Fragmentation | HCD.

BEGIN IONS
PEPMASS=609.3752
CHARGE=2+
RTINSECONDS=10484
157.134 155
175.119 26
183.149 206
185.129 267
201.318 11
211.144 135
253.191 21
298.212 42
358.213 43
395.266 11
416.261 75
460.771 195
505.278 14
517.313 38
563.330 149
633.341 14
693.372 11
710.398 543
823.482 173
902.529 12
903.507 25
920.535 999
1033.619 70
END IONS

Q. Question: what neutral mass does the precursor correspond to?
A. 1216.736 Da, i.e. (m/z − 1.00728) × 2.

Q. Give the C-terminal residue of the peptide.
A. R, arginine.

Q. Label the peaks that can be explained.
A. 175.119 -> y1 +R | 416.261 -> y4 +GAL | 563.330 -> y5 +F | 710.398 -> y6 +F | 823.482 -> y7 +I | 920.535 -> y8 +P | 460.771 -> y8++ | 1033.619 -> y9 +L | 517.313 -> y9++ | 185.129 -> b2 +AL | 298.212 -> b3 +L | 395.266 -> b4 +P | 693.372 -> y6-NH3 | 903.507 -> y8-NH3 | 157.134 -> a2 | 183.149 -> int LP-CO | 211.144 -> int LP | 358.213 -> int PIF | 505.278 -> int PIFF | 633.341 -> int PIFFGA

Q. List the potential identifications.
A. ALLPIFFGALR
Conf.: 99%

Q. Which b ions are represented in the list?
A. b2, b3 and b4.

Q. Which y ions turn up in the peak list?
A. y1, y4, y5, y6, y7, y8 and y9.

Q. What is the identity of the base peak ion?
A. The ion observed at m/z 920.535 is y8. It represents the last 8 residues (PIFFGALR), charge 1+.